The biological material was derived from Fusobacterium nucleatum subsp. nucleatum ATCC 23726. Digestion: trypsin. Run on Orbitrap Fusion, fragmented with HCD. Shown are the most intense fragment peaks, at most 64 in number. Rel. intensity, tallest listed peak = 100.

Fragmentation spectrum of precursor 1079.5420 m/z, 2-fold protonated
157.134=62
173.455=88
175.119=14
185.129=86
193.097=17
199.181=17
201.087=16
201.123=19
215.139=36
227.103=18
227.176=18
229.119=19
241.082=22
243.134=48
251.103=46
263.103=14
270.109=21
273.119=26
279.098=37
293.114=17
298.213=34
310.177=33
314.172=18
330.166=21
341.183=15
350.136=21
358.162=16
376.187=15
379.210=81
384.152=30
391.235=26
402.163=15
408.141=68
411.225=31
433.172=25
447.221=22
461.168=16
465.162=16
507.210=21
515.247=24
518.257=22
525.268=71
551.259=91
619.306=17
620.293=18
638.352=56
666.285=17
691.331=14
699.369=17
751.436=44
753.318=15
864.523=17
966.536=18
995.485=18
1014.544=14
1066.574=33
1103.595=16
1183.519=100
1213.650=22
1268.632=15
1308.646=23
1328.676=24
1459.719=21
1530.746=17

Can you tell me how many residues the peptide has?
The peptide has 19 residues.

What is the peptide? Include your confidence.
ALLESNAMDFSDILLNTYK 99%

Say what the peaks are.
y2	310.18
y3	411.23
y4	525.27
y5	638.35
y6	751.44
y7	864.52
y9	1066.57
y10	1213.65
y11	1328.68
y12	1459.72
y13	1530.75
b2	185.13
b3	298.21
b7	699.37
a2	157.13
SNA internal	273.12
LES internal	330.17
DFS internal	350.14
ESNA internal	402.16
DFSD internal	465.16

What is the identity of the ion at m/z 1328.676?
At m/z 1328.676: y11, corresponding to the last 11 residues (DFSDILLNTYK), charge 1+.

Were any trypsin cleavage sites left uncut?
There are none.

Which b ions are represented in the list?
b2, b3 and b7.

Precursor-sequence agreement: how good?
The error is +1.4 ppm relative to the theoretical m/z of 1079.5405.